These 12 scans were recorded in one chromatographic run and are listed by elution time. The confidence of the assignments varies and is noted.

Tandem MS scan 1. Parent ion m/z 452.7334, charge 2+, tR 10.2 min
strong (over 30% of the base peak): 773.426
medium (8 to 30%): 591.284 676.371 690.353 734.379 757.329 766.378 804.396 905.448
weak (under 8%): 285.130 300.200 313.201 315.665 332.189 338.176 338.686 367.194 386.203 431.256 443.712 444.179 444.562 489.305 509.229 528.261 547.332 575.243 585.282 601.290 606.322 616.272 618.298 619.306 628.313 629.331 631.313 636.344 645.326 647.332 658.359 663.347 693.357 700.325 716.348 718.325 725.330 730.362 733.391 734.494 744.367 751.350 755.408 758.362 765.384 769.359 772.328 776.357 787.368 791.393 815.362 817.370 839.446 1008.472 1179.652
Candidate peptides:
  VNVC[Carbamidomethyl]VGQK selected as M+1 (confidence 98%)
Calculated mass: 902.4644 Da
From protein: Uncharacterized protein (PDIGIT_LOCUS8828, A0A9W4UK71)
Fragment assignments: 332.189 -> y3, 431.256 -> y4, 591.284 -> y5, 690.353 -> y6, 804.396 -> y7, 787.368 -> y7-NH3

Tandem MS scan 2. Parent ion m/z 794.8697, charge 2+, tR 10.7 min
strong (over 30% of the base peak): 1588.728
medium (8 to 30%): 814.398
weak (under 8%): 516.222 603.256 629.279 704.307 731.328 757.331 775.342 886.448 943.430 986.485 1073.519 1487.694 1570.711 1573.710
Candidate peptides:
  TPSETSTAPAPTSDAR (confidence 90%)
Calculated mass: 1587.7376 Da
From protein: DRBM domain-containing protein (PDIGIT_LOCUS14889, A0A9W4XRL7)
Fragment assignments: 814.398 -> y8, 986.485 -> y10, 1073.519 -> y11, 1487.694 -> y15, 516.222 -> b5, 603.256 -> b6, 704.307 -> b7, 775.342 -> b8, 943.430 -> b10, 629.279 -> y6-NH3, 757.331 -> b8-H2O, 1588.728 -> precursor

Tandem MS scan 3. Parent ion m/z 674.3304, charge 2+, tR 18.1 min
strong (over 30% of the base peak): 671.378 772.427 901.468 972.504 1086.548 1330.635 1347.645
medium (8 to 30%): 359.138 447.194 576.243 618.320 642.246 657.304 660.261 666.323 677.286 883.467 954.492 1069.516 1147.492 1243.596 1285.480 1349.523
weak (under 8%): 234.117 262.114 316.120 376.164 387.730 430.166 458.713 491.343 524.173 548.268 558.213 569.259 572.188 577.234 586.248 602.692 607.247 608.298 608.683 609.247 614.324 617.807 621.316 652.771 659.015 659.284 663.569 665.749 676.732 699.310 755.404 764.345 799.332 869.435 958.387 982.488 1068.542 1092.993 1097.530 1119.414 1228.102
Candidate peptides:
  NFNAETPSNVVR (confidence 90%)
Calculated mass: 1346.6579 Da
From protein: MARVEL domain-containing protein (PDIGIT_LOCUS8957, A0A9W4XL12)
Fragment assignments: 671.378 -> y6, 772.427 -> y7, 901.468 -> y8, 972.504 -> y9, 1086.548 -> y10, 262.114 -> b2, 376.164 -> b3, 447.194 -> b4, 576.243 -> b5, 677.286 -> b6, 755.404 -> y7-NH3, 883.467 -> y8-H2O, 954.492 -> y9-H2O, 1068.542 -> y10-H2O, 1069.516 -> y10-NH3, 608.298 -> y11-H2O++, 359.138 -> b3-NH3, 430.166 -> b4-NH3, 660.261 -> b6-NH3, 958.387 -> b9-NH3

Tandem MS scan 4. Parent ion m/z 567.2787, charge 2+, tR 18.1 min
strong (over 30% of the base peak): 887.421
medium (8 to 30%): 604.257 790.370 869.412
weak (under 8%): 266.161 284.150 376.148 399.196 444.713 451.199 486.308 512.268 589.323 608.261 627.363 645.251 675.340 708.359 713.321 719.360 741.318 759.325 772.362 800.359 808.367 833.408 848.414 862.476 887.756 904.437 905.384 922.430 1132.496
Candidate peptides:
  FVPDYIDHK (confidence 99%)
Calculated mass: 1132.5553 Da
From protein: Mitochondrial glyco protein (PDIGIT_LOCUS12127, A0A9W4XSG3)
Fragment assignments: 399.196 -> y3, 675.340 -> y5, 790.370 -> y6, 887.421 -> y7, 266.161 -> y2-H2O, 772.362 -> y6-H2O, 869.412 -> y7-H2O, 376.148 -> int PDY, 604.257 -> int PDYID, 741.318 -> int PDYIDH

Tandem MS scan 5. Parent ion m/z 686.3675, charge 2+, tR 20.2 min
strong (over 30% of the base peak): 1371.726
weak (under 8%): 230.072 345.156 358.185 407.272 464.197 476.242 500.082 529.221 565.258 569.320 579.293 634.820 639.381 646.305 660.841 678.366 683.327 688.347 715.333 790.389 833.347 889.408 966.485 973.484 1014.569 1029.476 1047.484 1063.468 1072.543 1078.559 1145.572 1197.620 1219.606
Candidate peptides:
  SNRPLANPDLFK (confidence 40%)
Fragment assignments: 407.272 -> y3, 1014.569 -> y9, 358.185 -> b3, 1078.559 -> b10

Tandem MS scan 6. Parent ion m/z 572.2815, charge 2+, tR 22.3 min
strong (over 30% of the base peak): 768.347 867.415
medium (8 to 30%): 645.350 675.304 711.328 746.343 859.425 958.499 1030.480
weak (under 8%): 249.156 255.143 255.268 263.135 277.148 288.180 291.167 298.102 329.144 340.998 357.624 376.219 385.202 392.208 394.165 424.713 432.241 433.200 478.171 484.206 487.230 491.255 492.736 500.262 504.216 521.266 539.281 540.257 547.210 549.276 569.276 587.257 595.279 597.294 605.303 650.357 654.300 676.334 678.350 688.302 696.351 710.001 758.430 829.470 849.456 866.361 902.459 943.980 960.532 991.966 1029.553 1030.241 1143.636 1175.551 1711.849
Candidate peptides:
  LYVGGN[Deamidated]FTSGK (confidence 99%)
Calculated mass: 1142.5608 Da
From protein: Uncharacterized protein (PDIGIT_LOCUS2142, A0A9W4U655)
Fragment assignments: 291.167 -> y3, 392.208 -> y4, 539.281 -> y5, 654.300 -> y6, 711.328 -> y7, 768.347 -> y8, 867.415 -> y9, 1030.480 -> y10, 277.148 -> b2, 376.219 -> b3, 605.303 -> b6, 521.266 -> y5-H2O, 249.156 -> a2, 329.144 -> int VGGN[Deamidated]

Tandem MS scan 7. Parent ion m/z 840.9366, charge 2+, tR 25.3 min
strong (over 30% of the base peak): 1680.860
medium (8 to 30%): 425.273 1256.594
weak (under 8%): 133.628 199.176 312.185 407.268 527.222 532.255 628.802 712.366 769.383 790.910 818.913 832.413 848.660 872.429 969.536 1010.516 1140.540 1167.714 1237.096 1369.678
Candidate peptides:
  TPLLPSC[Carbamidomethyl]TVGTIEHR (confidence 90%)
Calculated mass: 1679.8665 Da
From protein: NADH:ubiquinone reductase (non-electrogenic) (PDIGIT_LOCUS5317, A0A9W4UAD3)
Fragment assignments: 712.366 -> y6, 1256.594 -> y11, 628.802 -> y11++, 312.185 -> b3, 425.273 -> b4, 769.383 -> b7, 1369.678 -> b13, 832.413 -> precursor-NH3++, 1680.860 -> precursor

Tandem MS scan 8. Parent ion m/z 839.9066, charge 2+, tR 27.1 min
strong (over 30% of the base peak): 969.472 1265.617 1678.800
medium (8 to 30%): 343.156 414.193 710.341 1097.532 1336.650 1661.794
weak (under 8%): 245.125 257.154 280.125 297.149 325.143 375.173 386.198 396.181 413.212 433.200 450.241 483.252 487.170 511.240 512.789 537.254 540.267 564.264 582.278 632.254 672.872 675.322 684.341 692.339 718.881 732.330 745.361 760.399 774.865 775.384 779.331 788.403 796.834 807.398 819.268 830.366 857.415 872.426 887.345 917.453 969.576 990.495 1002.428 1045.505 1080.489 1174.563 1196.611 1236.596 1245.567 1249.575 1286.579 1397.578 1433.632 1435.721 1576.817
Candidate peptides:
  ENVAPAQPSTSFFQR (confidence 99%)
Calculated mass: 1677.8111 Da
From protein: ferric-chelate reductase (NADPH) (PDIGIT_LOCUS12395, A0A9W4XP79)
Fragment assignments: 450.241 -> y3, 684.341 -> y5, 872.426 -> y7, 969.472 -> y8, 1097.532 -> y9, 1265.617 -> y11, 1336.650 -> y12, 1435.721 -> y13, 775.384 -> y14++, 343.156 -> b3, 414.193 -> b4, 511.240 -> b5, 582.278 -> b6, 710.341 -> b7, 807.398 -> b8, 1080.489 -> y9-NH3, 540.267 -> y9-H2O++, 325.143 -> b3-H2O, 396.181 -> b4-H2O, 564.264 -> b6-H2O, 692.339 -> b7-H2O, 386.198 -> a4, 483.252 -> a5, 1678.800 -> precursor

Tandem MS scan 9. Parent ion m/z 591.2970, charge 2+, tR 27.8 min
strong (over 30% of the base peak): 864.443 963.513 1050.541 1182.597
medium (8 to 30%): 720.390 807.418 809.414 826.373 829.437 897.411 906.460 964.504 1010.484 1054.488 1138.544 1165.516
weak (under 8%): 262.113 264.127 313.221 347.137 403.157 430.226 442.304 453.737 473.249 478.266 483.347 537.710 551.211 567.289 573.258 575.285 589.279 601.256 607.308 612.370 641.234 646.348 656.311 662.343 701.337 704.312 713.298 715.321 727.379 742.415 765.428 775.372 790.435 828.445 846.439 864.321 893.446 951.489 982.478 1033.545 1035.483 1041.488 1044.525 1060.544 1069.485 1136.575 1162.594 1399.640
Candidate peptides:
  MSVGSLEMTVK (confidence 99%)
Calculated mass: 1180.5832 Da
From protein: GH16 domain-containing protein (PDIGIT_LOCUS1135, A0A9W4U4Q9)
Fragment assignments: 478.266 -> y4, 607.308 -> y5, 720.390 -> y6, 807.418 -> y7, 864.443 -> y8, 963.513 -> y9, 1050.541 -> y10, 575.285 -> b6, 1035.483 -> b10, 846.439 -> y8-H2O, 473.249 -> y9-H2O++

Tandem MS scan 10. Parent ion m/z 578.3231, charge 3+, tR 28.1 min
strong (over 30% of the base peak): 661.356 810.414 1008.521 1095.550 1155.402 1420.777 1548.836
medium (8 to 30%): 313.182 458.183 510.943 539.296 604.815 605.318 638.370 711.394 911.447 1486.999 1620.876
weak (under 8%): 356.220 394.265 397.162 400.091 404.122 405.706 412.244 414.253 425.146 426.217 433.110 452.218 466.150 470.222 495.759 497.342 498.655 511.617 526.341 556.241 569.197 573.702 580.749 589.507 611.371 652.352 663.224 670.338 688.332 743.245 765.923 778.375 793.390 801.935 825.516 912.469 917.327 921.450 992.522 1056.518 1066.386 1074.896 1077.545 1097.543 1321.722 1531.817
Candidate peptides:
  LAQVLISPTGDVINHR (confidence 99%)
Calculated mass: 1731.9632 Da
From protein: Cyanide hydratase (PDIGIT_LOCUS6106, A0A9W4UBP4)
Fragment assignments: 426.217 -> y3, 539.296 -> y4, 638.370 -> y5, 810.414 -> y7, 405.706 -> y7++, 911.447 -> y8, 1008.521 -> y9, 1095.550 -> y10, 604.815 -> y11++, 1321.722 -> y12, 661.356 -> y12++, 1420.777 -> y13, 1548.836 -> y14, 313.182 -> b3, 412.244 -> b4, 793.390 -> y7-NH3, 495.759 -> y9-H2O++, 1077.545 -> y10-H2O, 652.352 -> y12-H2O++, 1531.817 -> y14-NH3, 765.923 -> y14-H2O++, 801.935 -> y15-NH3++, 470.222 -> int PTGDV

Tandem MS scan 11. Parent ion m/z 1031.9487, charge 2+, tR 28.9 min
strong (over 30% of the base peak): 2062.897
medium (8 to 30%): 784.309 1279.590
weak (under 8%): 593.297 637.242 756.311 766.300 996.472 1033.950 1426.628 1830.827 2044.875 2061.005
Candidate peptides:
  GETADYFPADGSSATPSFSR (confidence 60%)
Fragment assignments: 593.297 -> y5, 996.472 -> y10, 1279.590 -> y13, 1426.628 -> y14, 637.242 -> b6, 784.309 -> b7, 766.300 -> b7-H2O, 756.311 -> a7, 2062.897 -> precursor

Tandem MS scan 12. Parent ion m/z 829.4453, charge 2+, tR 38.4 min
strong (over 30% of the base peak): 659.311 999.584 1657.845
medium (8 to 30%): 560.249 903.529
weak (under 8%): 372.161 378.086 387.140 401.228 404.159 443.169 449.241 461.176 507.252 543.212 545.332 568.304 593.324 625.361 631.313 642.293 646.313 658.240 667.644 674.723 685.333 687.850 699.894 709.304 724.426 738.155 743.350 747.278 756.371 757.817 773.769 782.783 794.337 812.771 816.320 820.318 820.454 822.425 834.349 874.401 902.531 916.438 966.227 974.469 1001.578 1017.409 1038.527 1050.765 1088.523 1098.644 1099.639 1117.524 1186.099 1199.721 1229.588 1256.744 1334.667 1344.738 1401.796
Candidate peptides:
  C[Carbamidomethyl]VGSGVVPPVLAFVEK (confidence 90%)
Calculated mass: 1656.8909 Da
From protein: Importin-95 (PDIGIT_LOCUS9614, A0A9W4UHX7)
Fragment assignments: 593.324 -> y5, 902.531 -> y8, 999.584 -> y9, 1098.644 -> y10, 699.894 -> y14++, 404.159 -> b4, 461.176 -> b5, 560.249 -> b6, 659.311 -> b7, 756.371 -> b8, 443.169 -> b5-H2O, 820.454 -> precursor-H2O++

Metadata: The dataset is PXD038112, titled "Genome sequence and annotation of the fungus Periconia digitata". The sample material stems from Periconia digitata. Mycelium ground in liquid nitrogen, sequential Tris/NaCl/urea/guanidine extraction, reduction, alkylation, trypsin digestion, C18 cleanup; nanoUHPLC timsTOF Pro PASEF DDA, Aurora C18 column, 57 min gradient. Digestion: trypsin. Instrument = timsTOF Pro.